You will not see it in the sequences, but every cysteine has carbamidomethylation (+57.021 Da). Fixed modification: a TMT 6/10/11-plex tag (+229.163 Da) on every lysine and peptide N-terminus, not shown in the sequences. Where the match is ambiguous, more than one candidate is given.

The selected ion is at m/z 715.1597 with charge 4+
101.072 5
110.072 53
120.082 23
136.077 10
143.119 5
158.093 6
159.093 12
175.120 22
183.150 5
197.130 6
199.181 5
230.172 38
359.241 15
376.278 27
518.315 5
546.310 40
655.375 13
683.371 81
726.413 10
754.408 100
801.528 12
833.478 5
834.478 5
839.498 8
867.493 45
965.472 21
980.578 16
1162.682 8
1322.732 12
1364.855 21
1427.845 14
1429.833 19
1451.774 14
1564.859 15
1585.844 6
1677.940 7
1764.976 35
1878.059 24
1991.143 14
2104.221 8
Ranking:
- STQHALLISLIEKPSSGYDLAR | 0.99
Calculated mass: 2856.6115 Da; Precursor error: -0.6 ppm; Share of listed intensity explained: 79%; Bonds covered: 13 of 21; Measured neutral mass: 2856.610 Da
Peaks accounted for: y1 175.12, y3 359.24, y9 965.47, y10 1322.73, y11 1451.77, y12 1564.86, y13 1677.94, y14 1764.98, y15 1878.06, y16 1991.14, y17 2104.22, b3 546.31, b4 683.37, b5 754.41, b6 867.49, b7 980.58, y1-NH3 158.09, b9-H2O 1162.68, a3 518.32, a4 655.38, a5 726.41, a6 839.50, Q immonium 101.07, H immonium 110.07, Y immonium 136.08, cleaved tag 230.17

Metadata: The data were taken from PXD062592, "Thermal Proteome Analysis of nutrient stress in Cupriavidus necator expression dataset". The sample was taken from Cupriavidus necator H16. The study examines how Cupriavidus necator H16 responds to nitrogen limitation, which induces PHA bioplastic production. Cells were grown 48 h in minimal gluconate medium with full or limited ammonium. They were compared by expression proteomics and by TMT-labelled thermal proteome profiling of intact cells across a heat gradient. Sample conditions: strain: H16; material: cells. The sample was digested using trypsin. The mass spectrometer was Q Exactive. Note that fragments of known charge are reported as if singly charged.